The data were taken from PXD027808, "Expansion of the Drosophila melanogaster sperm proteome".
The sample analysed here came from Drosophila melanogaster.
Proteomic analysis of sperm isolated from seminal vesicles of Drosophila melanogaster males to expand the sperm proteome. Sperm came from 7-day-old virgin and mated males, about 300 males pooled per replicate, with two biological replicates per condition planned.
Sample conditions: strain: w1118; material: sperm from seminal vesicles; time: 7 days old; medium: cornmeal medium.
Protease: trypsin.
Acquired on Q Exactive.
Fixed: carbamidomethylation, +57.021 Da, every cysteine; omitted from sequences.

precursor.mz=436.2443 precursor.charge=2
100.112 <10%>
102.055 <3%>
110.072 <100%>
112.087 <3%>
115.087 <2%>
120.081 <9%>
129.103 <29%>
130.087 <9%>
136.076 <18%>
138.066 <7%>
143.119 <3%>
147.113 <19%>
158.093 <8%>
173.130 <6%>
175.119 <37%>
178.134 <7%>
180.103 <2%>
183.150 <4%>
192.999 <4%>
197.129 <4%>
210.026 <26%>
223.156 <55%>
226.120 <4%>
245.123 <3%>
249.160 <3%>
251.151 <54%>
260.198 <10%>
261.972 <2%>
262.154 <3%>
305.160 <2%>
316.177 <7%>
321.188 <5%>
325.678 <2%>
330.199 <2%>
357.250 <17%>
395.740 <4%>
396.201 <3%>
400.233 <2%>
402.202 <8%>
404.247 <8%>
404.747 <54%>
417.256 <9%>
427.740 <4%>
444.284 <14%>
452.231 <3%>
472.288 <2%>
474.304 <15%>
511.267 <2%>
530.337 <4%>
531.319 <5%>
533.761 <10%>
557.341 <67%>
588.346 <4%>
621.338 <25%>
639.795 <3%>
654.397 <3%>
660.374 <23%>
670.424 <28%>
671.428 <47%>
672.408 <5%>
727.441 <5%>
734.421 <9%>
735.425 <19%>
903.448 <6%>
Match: HLM(+15.99)IVSR
Assignment confidence: firm
Modifications: oxidation on M3
Molecular formula: C37H66N12O10S
Mass error: -0.6 ppm
Share of listed intensity explained: 48%
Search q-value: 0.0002
Source protein: Male fertility factor kl3 (kl-3, A8Y5B7)
Position in protein: 2900-2906
Taxon: Drosophila melanogaster
Precursor neutral mass: 870.474 Da
Order not fixed by the main ion series: none
Assignments: [(110.07, "imm(H)"), (112.09, "imm(R-NH3)"), (158.09, "y1-NH3"), (175.12, "y1"), (223.16, "a2"), (245.12, "y2-NH3"), (251.15, "b2"), (262.15, "y2"), (404.25, "precursor-CH4SO²⁺"), (474.30, "y4"), (511.27, "b4"), (557.34, "y5-CH4SO"), (621.34, "y5"), (670.42, "y6-CH4SO"), (734.42, "y6")]